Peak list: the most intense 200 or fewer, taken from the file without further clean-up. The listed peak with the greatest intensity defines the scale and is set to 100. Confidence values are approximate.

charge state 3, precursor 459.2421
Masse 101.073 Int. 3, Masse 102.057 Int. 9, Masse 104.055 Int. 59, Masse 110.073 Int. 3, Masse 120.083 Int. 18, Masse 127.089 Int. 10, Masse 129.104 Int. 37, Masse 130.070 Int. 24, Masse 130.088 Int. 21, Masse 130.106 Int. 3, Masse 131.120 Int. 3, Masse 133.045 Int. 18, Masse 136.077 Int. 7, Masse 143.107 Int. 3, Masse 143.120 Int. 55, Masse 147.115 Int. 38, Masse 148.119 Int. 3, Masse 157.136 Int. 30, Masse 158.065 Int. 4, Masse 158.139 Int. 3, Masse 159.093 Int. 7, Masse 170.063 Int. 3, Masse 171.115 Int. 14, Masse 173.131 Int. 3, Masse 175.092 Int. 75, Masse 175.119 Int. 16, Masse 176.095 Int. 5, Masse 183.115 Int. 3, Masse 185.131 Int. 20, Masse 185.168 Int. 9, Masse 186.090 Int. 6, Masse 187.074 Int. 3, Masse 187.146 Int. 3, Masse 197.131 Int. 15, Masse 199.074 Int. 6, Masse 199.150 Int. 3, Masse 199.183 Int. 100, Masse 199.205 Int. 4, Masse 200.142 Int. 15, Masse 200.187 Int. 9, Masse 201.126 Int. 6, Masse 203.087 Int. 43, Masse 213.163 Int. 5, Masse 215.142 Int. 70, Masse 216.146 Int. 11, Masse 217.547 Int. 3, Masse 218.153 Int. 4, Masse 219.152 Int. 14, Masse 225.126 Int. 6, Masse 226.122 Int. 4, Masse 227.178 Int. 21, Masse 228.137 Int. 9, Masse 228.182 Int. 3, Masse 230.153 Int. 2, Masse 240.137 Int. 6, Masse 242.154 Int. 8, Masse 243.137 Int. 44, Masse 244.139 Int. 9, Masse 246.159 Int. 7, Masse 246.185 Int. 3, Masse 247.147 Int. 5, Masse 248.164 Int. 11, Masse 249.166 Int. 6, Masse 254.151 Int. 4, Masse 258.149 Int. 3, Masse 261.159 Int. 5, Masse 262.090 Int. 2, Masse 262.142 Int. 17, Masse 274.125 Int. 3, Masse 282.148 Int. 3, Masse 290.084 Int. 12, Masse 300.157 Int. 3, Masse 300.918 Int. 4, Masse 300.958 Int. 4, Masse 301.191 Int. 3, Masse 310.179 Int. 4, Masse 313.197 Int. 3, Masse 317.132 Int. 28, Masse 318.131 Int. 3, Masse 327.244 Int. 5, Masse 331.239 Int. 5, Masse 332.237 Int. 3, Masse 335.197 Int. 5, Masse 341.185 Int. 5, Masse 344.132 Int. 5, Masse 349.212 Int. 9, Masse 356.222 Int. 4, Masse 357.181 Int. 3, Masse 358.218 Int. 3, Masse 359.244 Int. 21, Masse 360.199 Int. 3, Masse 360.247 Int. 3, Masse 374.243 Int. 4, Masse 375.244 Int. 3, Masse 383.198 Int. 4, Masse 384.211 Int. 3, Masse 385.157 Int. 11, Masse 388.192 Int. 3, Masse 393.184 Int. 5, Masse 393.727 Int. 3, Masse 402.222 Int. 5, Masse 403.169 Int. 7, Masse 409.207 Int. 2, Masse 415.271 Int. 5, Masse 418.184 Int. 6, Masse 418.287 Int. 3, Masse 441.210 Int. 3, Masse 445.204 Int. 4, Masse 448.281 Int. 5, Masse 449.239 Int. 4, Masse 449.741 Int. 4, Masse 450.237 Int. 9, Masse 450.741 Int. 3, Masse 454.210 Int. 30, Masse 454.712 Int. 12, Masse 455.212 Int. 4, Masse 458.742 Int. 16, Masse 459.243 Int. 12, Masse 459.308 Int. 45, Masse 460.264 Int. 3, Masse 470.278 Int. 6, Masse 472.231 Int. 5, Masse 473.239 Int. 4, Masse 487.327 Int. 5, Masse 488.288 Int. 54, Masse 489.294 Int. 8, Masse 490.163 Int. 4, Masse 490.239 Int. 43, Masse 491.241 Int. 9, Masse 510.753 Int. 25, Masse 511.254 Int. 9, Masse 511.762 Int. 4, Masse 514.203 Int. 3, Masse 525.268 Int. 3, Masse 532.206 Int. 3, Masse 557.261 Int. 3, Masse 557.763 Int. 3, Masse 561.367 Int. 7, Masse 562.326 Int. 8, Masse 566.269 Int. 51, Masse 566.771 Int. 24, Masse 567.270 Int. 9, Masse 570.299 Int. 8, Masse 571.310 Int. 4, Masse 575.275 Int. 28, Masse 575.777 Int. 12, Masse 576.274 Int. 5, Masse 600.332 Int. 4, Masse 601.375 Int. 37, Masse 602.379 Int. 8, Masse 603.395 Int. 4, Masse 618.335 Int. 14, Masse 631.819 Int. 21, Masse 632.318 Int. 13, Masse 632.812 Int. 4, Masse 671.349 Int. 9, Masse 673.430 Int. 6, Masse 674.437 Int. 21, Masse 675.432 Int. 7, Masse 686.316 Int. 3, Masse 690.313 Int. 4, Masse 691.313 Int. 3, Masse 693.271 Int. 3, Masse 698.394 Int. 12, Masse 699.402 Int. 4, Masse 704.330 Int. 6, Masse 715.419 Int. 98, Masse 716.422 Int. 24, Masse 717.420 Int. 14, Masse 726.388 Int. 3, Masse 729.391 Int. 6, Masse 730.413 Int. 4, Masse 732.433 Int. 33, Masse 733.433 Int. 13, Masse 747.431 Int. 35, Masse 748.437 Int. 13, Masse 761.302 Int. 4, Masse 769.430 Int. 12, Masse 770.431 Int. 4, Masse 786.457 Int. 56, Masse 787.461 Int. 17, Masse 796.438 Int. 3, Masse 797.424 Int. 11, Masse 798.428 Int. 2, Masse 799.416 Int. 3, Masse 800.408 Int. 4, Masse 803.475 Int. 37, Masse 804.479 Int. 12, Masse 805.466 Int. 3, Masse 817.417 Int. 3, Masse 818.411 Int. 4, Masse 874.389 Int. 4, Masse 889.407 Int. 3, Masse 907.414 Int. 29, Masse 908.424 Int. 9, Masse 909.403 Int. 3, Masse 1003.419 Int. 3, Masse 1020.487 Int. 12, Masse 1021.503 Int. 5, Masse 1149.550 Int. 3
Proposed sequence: LIELC(cam)EKPMDK
Confidence: 0.99
Modified residues: carbamidomethylation on C5
Chemical formula: C59H102N14O19S2
Calculated mass: 1374.6887 Da
Error: +11.4 ppm
Share of listed intensity explained: 31%
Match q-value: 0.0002
Protein: Acyl-CoA dehydratase activase-related protein (RAK27_08975, A0AAW9JT65)
Organism: Carnobacterium maltaromaticum
Precursor neutral mass: 1374.704 Da
Residues the ladder does not order: C5-E6
Explained peaks: 102.06 is imm. E | 104.06 is imm. M | 129.10 is y1-H2O | 130.09 is y1-NH3 | 130.11 is y1-H2O isotope | 133.05 is imm. C(cam) | 147.12 is y1 | 148.12 is y1 isotope | 199.18 is a2 | 200.19 is a2 isotope | 227.18 is b2 | 228.18 is b2 isotope | 262.14 is y2 | 344.13 is internal-PMD | 356.22 is b3 | 385.16 is internal-ELC(cam)-H2O | 393.18 is y3 | 403.17 is internal-ELC(cam) | 418.18 is internal-C(cam)EK | 445.20 is y7-H2O++ | 454.21 is y7++ | 454.71 is y7++ isotope | 455.21 is y7++ 2nd isotope | 459.24 is p+++ | 472.23 is y4-H2O | 490.24 is y4 | 491.24 is y4 isotope | 510.75 is y8++ | 511.25 is y8++ isotope | 566.27 is y9-H2O++ | 566.77 is y9-H2O++ isotope | 567.27 is y9-H2O++ 2nd isotope | 575.28 is y9++ | 575.78 is y9++ isotope | 576.27 is y9++ 2nd isotope | 618.34 is y5 | 631.82 is y10++ | 632.32 is y10++ isotope | 889.41 is y7-H2O | 907.41 is y7 | 908.42 is y7 isotope | 1149.55 is y9
Probably co-isolated: MANIELAR, charge 2, m/z 459.25; its peaks: 175.12 is y1 | 203.09 is b2 | 246.16 is y2 | 317.13 is b3 | 359.24 is y3 | 488.29 is y4 | 601.38 is y5 | 715.42 is y6 | 786.46 is y7

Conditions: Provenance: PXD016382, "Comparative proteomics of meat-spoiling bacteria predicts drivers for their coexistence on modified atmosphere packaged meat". Experimental condition: material: bacterial cells; medium: meat simulation medium; time: exponential growth phase. The peptides result from digestion with trypsin. Instrument used: Q Exactive HF-X. Fragmentation used: HCD.